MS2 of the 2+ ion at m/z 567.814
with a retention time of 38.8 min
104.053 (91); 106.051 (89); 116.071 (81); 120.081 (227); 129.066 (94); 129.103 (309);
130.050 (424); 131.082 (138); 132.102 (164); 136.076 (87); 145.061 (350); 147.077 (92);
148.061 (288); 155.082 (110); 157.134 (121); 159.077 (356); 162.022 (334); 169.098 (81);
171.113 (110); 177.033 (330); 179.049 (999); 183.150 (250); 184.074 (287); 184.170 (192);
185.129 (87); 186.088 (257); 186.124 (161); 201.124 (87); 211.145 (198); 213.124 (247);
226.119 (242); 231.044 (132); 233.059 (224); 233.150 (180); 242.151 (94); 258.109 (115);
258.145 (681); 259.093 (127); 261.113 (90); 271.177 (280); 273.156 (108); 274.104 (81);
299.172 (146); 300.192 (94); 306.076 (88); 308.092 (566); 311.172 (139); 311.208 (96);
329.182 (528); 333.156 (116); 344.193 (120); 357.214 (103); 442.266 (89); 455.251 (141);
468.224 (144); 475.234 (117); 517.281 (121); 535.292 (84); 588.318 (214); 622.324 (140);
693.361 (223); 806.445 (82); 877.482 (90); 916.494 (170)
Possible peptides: {"SAVAIASGKMLS": "almost certain"}
Formula: C48H87N13O16S
Explained intensity: 27%
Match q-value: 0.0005
From protein: Pro-cathepsin H (Ctsh, P49935)
Observed mass: 1133.613 Da
Labelled peaks:
104.053 (91) <immonium M>; 106.051 (89) <y1>; 116.071 (81) <n/a>; 120.081 (227) <n/a>; 129.066 (94) <n/a>; 129.103 (309) <n/a>;
130.050 (424) <n/a>; 131.082 (138) <a2>; 132.102 (164) <n/a>; 136.076 (87) <n/a>; 145.061 (350) <n/a>; 147.077 (92) <n/a>;
148.061 (288) <n/a>; 155.082 (110) <n/a>; 157.134 (121) <n/a>; 159.077 (356) <b2>; 162.022 (334) <n/a>; 169.098 (81) <n/a>;
171.113 (110) <n/a>; 177.033 (330) <n/a>; 179.049 (999) <n/a>; 183.150 (250) <n/a>; 184.074 (287) <n/a>; 184.170 (192) <n/a>;
185.129 (87) <n/a>; 186.088 (257) <n/a>; 186.124 (161) <n/a>; 201.124 (87) <y2-H2O>; 211.145 (198) <n/a>; 213.124 (247) <n/a>;
226.119 (242) <n/a>; 231.044 (132) <n/a>; 233.059 (224) <n/a>; 233.150 (180) <n/a>; 242.151 (94) <internal-AVA>; 258.109 (115) <n/a>;
258.145 (681) <b3>; 259.093 (127) <n/a>; 261.113 (90) <n/a>; 271.177 (280) <n/a>; 273.156 (108) <internal-SGK>; 274.104 (81) <n/a>;
299.172 (146) <n/a>; 300.192 (94) <n/a>; 306.076 (88) <n/a>; 308.092 (566) <n/a>; 311.172 (139) <b4-H2O>; 311.208 (96) <n/a>;
329.182 (528) <b4>; 333.156 (116) <n/a>; 344.193 (120) <internal-ASGK>; 357.214 (103) <n/a>; 442.266 (89) <b5>; 455.251 (141) <n/a>;
468.224 (144) <n/a>; 475.234 (117) <n/a>; 517.281 (121) <y5-H2O>; 535.292 (84) <y5>; 588.318 (214) <n/a>; 622.324 (140) <y6>;
693.361 (223) <y7>; 806.445 (82) <y8>; 877.482 (90) <y9>; 916.494 (170) <b10>

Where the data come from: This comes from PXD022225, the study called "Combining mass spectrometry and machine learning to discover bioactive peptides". Source species: Mus musculus. Sample details: material: liver; strain: C57BL/KS; genotype: Lepr db/+; health: lean control; time: age 15 weeks. Note that the peptides were measured with no protease digestion. Fragmentation used: HCD.